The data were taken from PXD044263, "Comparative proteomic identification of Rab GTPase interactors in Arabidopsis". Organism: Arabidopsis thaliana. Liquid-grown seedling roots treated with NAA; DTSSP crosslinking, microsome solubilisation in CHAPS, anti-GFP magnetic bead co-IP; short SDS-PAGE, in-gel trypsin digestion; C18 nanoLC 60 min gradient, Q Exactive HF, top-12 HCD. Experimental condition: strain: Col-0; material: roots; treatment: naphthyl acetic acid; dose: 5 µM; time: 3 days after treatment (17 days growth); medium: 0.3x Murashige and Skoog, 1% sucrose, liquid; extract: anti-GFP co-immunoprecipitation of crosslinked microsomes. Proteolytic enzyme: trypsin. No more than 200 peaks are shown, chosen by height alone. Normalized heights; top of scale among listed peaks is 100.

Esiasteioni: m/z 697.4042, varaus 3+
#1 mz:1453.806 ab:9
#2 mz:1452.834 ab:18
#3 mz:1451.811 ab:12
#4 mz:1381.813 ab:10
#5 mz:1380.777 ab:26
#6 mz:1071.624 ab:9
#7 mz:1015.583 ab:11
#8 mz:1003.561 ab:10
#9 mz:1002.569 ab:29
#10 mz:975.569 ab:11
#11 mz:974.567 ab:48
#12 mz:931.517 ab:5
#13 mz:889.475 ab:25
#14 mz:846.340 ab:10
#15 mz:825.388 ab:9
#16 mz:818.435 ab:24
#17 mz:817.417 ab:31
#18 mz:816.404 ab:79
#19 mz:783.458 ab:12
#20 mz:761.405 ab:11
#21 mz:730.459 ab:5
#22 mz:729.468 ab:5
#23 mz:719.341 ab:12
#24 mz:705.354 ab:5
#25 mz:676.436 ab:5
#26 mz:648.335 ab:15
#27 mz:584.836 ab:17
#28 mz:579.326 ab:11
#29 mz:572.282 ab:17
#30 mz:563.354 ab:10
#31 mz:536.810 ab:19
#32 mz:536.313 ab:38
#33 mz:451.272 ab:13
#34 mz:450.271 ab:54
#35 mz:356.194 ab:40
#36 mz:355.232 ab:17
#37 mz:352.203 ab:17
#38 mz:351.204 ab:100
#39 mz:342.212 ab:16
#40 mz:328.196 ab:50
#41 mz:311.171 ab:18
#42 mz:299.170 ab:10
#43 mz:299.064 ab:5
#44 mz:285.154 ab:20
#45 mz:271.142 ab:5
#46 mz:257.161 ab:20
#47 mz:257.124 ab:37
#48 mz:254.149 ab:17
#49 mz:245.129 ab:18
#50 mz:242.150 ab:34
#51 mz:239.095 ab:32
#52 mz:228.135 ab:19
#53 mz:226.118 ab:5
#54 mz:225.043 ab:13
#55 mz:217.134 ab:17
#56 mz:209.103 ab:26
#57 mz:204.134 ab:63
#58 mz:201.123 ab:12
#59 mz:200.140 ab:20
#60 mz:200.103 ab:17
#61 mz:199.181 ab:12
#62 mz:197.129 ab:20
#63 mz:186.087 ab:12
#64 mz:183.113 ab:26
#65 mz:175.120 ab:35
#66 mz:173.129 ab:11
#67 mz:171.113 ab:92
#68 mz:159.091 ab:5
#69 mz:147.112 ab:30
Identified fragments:
351.204  y3
171.113  b2
204.134  y2
450.271  y4
257.124  int. AGAG
242.150  b3
147.112  y1
1380.777  y12
285.154  int. GAGV
228.135  int. VAG
352.203  y3 M+1
355.232  int. LQL
200.103  int. AGA
451.272  y4 M+1
186.087  int. GAG
1451.811  y13
299.170  b4
563.354  y5
676.436  y6
Best hit: AVAGAGVLAGYDKLQLIVFGK 0.99
Modifications: none
Calculated mass: 2089.1936 Da
Mass error: -1.3 ppm
Matched intensity: 39%
Cleavages seen: 11 of 20
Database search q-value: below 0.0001
Order not shown by the fragments: A1-V2, A5-L8, G10-Q15